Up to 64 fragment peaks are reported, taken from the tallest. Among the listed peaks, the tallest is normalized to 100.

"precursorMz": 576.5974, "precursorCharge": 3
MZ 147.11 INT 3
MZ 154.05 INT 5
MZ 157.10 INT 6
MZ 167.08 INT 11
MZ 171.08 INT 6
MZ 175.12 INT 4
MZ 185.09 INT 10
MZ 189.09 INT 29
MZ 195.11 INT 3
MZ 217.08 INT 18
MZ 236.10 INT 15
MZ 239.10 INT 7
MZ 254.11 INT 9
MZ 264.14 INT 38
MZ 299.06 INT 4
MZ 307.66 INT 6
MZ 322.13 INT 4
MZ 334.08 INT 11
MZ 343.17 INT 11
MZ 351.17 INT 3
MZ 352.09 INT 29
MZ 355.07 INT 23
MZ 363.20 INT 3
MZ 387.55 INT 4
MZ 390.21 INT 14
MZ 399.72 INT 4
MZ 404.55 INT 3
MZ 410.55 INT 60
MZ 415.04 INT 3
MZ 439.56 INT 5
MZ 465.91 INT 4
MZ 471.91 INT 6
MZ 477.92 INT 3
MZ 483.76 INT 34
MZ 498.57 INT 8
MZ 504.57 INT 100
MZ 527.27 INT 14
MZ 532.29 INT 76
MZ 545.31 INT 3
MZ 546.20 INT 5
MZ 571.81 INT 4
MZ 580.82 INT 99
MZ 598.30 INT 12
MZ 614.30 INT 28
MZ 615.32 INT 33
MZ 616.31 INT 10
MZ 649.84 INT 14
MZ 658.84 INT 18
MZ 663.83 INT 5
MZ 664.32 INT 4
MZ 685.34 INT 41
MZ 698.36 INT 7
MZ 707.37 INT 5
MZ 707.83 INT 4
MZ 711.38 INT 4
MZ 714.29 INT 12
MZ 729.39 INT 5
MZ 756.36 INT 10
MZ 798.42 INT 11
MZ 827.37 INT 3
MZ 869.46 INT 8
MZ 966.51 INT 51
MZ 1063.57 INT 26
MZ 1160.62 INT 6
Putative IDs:
1. SEPSS(ph)PPPAIASHSQR	98%
Mods: phosphorylation on S5
Molecular formula: C69H111N22O28P
Calculated mass: 1726.7676 Da
Error: +1.6 ppm
Share of listed intensity explained: 76%
Bond coverage: 13 of 15
Order taken from the database: S1-E2, S14-Q15
Peak labels: 157.10 (internal-PS-CO); 167.08 (internal-PS-H2O); 175.12 (y1); 185.09 (internal-PS); 189.09 (a2); 195.11 (internal-PP); 217.08 (b2); 264.14 (y4^2); 307.66 (y5^2); 334.08 (internal-PSS(ph)-H2O); 343.17 (y6^2); 352.09 (internal-PSS(ph)); 363.20 (internal-PPPA); 390.21 (y3); 399.72 (y7^2); 483.76 (y9^2); 504.57 (y14^3); 527.27 (y4); 532.29 (y10^2); 546.20 (internal-PSS(ph)PP); 571.81 (y11-H2O^2); 580.82 (y11^2); 614.30 (y5); 615.32 (y12-H3PO4^2); 658.84 (y13-H3PO4^2); 664.32 (y12^2); 685.34 (y6); 707.37 (y14-H3PO4^2); 707.83 (y13^2); 756.36 (y14^2); 798.42 (y7); 869.46 (y8); 966.51 (y9); 1063.57 (y10); 1160.62 (y11)

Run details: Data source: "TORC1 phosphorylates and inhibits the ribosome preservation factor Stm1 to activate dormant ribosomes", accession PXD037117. The study covers Saccharomyces cerevisiae and Homo sapiens. Sample conditions: extract: phosphopeptides (Fe(III)-IMAC enrichment). The spectra were recorded on Orbitrap Fusion Lumos.